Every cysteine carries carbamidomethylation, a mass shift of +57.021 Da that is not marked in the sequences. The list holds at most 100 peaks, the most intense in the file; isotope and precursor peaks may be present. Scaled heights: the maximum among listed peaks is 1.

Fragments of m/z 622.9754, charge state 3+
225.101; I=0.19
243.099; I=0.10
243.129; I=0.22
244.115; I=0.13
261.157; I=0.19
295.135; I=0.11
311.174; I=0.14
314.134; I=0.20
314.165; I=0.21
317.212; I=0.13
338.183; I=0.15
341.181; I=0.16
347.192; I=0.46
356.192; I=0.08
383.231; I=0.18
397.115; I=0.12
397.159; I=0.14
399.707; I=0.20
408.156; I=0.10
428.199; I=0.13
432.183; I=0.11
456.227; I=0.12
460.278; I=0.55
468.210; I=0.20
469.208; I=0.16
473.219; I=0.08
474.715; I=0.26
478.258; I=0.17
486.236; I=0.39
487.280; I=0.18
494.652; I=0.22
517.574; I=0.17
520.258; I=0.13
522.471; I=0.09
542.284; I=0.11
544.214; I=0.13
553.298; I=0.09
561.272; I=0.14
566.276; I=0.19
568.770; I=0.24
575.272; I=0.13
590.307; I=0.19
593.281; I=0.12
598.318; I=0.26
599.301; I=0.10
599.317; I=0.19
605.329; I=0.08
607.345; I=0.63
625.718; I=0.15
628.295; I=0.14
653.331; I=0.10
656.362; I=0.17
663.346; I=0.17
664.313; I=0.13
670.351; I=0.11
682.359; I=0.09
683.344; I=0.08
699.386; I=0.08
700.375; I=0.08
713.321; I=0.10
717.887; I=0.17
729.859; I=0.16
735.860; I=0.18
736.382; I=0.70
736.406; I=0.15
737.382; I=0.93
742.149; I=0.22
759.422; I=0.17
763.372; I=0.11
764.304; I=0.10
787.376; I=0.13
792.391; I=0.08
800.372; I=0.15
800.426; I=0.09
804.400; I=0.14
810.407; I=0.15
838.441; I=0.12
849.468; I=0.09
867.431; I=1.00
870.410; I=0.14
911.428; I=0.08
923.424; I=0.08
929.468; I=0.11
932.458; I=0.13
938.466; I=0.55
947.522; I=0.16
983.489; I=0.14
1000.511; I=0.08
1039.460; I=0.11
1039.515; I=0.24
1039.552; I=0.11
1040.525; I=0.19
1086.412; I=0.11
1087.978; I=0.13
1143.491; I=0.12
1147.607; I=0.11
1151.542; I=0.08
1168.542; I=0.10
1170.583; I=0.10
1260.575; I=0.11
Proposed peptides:
1. NQLEITETAMEFLAEK - 99%
Modifications: none | Theoretical neutral mass: 1865.9081 Da | Intensity explained: 37% | Cleavages seen: 10 of 15 | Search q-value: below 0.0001 | Measured neutral mass: 1865.904 Da
Identified fragments: 225.101 (b2-H2O) | 338.183 (b3-H2O) | 347.192 (y3) | 356.192 (b3) | 408.156 (internal MEF) | 460.278 (y4) | 468.210 (b4-NH3) | 520.258 (y9^2+) | 590.307 (y5-NH3) | 598.318 (b5) | 599.317 (b5 13C) | 607.345 (y5) | 683.344 (y12-NH3^2+) | 736.382 (y6) | 804.400 (y14-NH3^2+) | 810.407 (b7-H2O) | 867.431 (y7) | 911.428 (b8-H2O) | 929.468 (b8) | 938.466 (y8) | 1000.511 (b9) | 1039.515 (y9) | 1040.525 (y9 13C) | 1151.542 (y10-NH3) | 1168.542 (y10) | 1260.575 (b11)

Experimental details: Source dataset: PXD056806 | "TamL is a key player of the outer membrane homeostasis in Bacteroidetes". Sample species: Flavobacterium johnsoniae. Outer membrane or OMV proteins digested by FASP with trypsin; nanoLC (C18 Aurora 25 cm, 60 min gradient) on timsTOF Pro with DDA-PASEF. Experimental condition: medium: CYE medium. The proteins were cleaved with trypsin. Instrument for these spectra: timsTOF Pro.